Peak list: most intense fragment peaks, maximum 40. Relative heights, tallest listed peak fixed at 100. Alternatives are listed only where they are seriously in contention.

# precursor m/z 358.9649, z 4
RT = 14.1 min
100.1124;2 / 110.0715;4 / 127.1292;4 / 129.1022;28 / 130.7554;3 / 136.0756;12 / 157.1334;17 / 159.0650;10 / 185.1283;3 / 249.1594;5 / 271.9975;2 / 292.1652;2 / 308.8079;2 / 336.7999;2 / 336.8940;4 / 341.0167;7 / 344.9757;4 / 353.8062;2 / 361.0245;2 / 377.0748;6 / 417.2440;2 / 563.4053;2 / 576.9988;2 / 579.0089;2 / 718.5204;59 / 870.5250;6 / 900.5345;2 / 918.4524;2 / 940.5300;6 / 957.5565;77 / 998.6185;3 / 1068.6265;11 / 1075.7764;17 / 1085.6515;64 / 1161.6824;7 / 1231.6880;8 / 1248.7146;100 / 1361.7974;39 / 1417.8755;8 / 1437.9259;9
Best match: ALYKGKKERPRS [fairly confident]
Modifications: none | Chemical formula: C63H109N21O17 | Calculated mass: 1431.8310 Da | Precursor error: -0.4 ppm | Explained intensity: 62% | Cleavages seen: 5 of 11 | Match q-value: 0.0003 | Source protein: Small ribosomal subunit protein uS12 (RPS23, P62266) | Residues: 132-143 | Measured neutral mass: 1431.830 Da
Marked peaks:
100.1124;2 [unknown] / 110.0715;4 [unknown] / 127.1292;4 [unknown] / 129.1022;28 [unknown] / 130.7554;3 [unknown] / 136.0756;12 [immonium Y] / 157.1334;17 [a2] / 159.0650;10 [unknown] / 185.1283;3 [b2] / 249.1594;5 [unknown] / 271.9975;2 [unknown] / 292.1652;2 [internal YK] / 308.8079;2 [unknown] / 336.7999;2 [unknown] / 336.8940;4 [unknown] / 341.0167;7 [unknown] / 344.9757;4 [unknown] / 353.8062;2 [unknown] / 361.0245;2 [unknown] / 377.0748;6 [unknown] / 417.2440;2 [unknown] / 563.4053;2 [unknown] / 576.9988;2 [unknown] / 579.0089;2 [unknown] / 718.5204;59 [unknown] / 870.5250;6 [unknown] / 900.5345;2 [y7] / 918.4524;2 [unknown] / 940.5300;6 [y8-NH3] / 957.5565;77 [y8] / 998.6185;3 [unknown] / 1068.6265;11 [y9-NH3] / 1075.7764;17 [unknown] / 1085.6515;64 [y9] / 1161.6824;7 [unknown] / 1231.6880;8 [y10-NH3] / 1248.7146;100 [y10] / 1361.7974;39 [y11] / 1417.8755;8 [unknown] / 1437.9259;9 [unknown]

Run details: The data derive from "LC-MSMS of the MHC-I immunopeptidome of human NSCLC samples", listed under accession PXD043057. organism=Homo sapiens. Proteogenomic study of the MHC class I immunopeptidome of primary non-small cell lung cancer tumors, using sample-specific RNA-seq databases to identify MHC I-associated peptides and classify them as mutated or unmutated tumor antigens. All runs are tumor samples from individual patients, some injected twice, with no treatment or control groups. Sample details: material: lung tumor tissue; clinical group: non-small cell lung carcinoma; extract: MHC class I immunoprecipitation (W6/32), eluted peptides. No protease was added before measurement. The measurements were made on orbitrap.